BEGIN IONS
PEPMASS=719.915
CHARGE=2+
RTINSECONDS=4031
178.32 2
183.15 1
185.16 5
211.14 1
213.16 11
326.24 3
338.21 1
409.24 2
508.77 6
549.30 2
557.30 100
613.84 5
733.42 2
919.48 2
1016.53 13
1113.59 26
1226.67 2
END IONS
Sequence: VLLPPGEAISSSLR, probability 90%
Theoretical neutral mass: 1437.8191 Da
Intensity explained: 97%
Bond coverage: 6 of 13
Neutral mass: 1437.815 Da
Residues the ladder does not order: V1-L2, G6-E7, A8-I9, S10-R14
Identified fragments:
183.15,internal-LP-CO
185.16,a2
211.14,internal-LP
213.16,b2
326.24,b3
508.77,y10^2+
549.30,y5
557.30,y11^2+
613.84,y12^2+
733.42,y7
919.48,y9
1016.53,y10
1113.59,y11
1226.67,y12

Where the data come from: Organisms in this study: Yarrowia lipolytica and Rhodotorula toruloides. Sample details: strain: IFO0880; material: cells; method: label-free data-dependent acquisition, Orbitrap Fusion Lumos. Digestion: trypsin. The fragmentation method was HCD.